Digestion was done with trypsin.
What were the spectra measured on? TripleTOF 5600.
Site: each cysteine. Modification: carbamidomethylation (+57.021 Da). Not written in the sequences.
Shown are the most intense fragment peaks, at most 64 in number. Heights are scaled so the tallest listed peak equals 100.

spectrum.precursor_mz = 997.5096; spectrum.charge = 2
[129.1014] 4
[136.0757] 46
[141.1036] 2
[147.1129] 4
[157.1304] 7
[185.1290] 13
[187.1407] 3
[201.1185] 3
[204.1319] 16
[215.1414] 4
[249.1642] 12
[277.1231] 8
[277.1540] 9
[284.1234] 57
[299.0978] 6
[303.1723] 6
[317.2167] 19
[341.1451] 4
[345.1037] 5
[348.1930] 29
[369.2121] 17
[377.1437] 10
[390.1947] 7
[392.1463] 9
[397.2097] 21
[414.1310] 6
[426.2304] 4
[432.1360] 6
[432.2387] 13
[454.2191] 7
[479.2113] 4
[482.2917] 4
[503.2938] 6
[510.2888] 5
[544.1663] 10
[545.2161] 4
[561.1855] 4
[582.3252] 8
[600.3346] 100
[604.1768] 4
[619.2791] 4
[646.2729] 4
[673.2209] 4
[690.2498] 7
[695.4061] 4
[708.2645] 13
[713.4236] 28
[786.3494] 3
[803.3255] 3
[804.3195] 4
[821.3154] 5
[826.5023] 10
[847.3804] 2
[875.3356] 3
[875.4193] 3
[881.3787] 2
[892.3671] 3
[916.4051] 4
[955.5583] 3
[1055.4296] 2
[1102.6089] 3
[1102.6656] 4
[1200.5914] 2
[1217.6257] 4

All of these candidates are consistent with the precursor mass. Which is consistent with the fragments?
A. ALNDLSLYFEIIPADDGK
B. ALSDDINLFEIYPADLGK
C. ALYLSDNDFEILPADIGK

Candidate C. The b and y ions that match come to 3 for A, 6 for B and 12 for C.

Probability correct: 99%
Peak labels: 147.11 is y1, 204.13 is y2, 317.22 is y3, 432.24 is y4, 600.33 is y6, 713.42 is y7, 826.50 is y8, 955.56 is y9, 1102.61 is y10, 1217.63 is y11, 185.13 is b2, 348.19 is b3, 129.10 is y1-H2O, 582.33 is y6-H2O, 695.41 is y7-H2O, 1200.59 is y11-NH3, 157.13 is a2, 277.15 is internal LY, 284.12 is internal PAD, 345.10 is internal DND, 377.14 is internal NDF, 392.15 is internal DFE, 397.21 is internal LPAD, 432.14 is internal SDND, 479.21 is internal YLSD, 136.08 is imm Y